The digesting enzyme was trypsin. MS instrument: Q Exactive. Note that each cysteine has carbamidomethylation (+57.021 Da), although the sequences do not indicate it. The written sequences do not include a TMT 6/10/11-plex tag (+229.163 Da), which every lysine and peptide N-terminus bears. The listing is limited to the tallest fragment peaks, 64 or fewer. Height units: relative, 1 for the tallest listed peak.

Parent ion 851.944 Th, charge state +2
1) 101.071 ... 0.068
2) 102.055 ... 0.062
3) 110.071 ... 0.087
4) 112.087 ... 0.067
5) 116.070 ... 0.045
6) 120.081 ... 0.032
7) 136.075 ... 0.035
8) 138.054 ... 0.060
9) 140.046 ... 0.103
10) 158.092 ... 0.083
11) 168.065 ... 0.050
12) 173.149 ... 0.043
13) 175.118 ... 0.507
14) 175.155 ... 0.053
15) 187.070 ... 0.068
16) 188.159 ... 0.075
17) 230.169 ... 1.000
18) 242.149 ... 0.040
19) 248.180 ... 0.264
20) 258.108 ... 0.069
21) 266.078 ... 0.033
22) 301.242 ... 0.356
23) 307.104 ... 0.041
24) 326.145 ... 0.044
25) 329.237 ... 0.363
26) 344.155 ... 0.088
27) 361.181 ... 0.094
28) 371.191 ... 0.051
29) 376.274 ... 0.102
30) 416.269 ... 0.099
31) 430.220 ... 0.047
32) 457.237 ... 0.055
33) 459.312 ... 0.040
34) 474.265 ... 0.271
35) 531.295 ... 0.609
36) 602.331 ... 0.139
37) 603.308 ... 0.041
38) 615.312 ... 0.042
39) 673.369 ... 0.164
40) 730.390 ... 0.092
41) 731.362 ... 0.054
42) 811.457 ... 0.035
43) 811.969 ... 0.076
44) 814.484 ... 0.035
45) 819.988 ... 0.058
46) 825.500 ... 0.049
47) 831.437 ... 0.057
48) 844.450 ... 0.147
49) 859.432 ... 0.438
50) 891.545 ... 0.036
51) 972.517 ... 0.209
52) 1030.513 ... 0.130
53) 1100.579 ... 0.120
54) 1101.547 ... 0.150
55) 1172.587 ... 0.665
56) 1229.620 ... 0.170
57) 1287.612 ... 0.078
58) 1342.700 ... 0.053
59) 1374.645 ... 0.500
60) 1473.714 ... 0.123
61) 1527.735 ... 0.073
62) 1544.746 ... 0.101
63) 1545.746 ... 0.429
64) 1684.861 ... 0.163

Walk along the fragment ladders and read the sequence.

In neutral form, the 2+ precursor at m/z 851.944 has a mass of 1701.873 Da.

Reading from the C-terminal end, the y series starts at water plus a proton (19.018):
y1 175.118: +156.100 = R
y? 361.181: +186.063 = a mass that would fit W, or A + D, or E + G
y? 474.265: +113.084 = L/I
y? 603.308: +129.043 = E
y? 731.362: +128.054 = Q
y? 844.450: +113.088 = L/I
y? 1030.513: +186.063 = a mass that would fit W, or A + D, or E + G
y? 1101.547: +71.034 = A
y? 1172.587: +71.040 = A
y? 1287.612: +115.025 = D
y? 1374.645: +87.033 = S
MH+ exceeds the last y ion by 328.24, corresponding to V with the terminal +229.16

In the b series, reading runs from the N-terminus and begins at a proton (1.007):
b1 329.237: +328.230 = V with the terminal +229.16
b2 416.269: +87.032 = S
b3 531.295: +115.026 = D
b4 602.331: +71.036 = A
b5 673.369: +71.038 = A
b6 730.390: +57.021 = G
b7 859.432: +129.042 = E
b8 972.517: +113.085 = L/I
b9 1100.579: +128.062 = Q
b10 1229.620: +129.041 = E
b11 1342.700: +113.080 = L/I
The last b ion falls 342.17 short of MH+ minus water, which corresponds to a mass that would fit R + W

Putting the steps together: VSDAAGELQEL<186.063>R. This is not a full sequence. L stands for leucine or isoleucine, which have the same mass.

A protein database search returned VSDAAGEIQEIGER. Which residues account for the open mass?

186.063: GE, 186.064 by calculation
Total: 1701.874 Da calculated, 1701.873 Da from the precursor.

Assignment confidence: very strong, 99%
Ion assignments: intact tag at 230.17, y11 at 1172.59, b3 at 531.30, y1 at 175.12, y13 at 1374.65, b7 at 859.43, b1 at 329.24, a1 at 301.24, y4 at 474.27, b8 at 972.52, b10 at 1229.62, b5 at 673.37, y10 at 1101.55, y7 at 844.45, b4 at 602.33, y9 at 1030.51, b9 at 1100.58, b2 at 416.27, y3 at 361.18, b6 at 730.39, y3-NH3 at 344.16, y1-NH3 at 158.09, y12 at 1287.61, QE internal at 258.11, Imm-Q at 101.07, DA internal at 187.07, Imm-R-NH3 at 112.09, Imm-E at 102.06, a7 at 831.44, y4-NH3 at 457.24, y6 at 731.36, b11 at 1342.70, EIQ internal at 371.19, y5 at 603.31, IQ internal at 242.15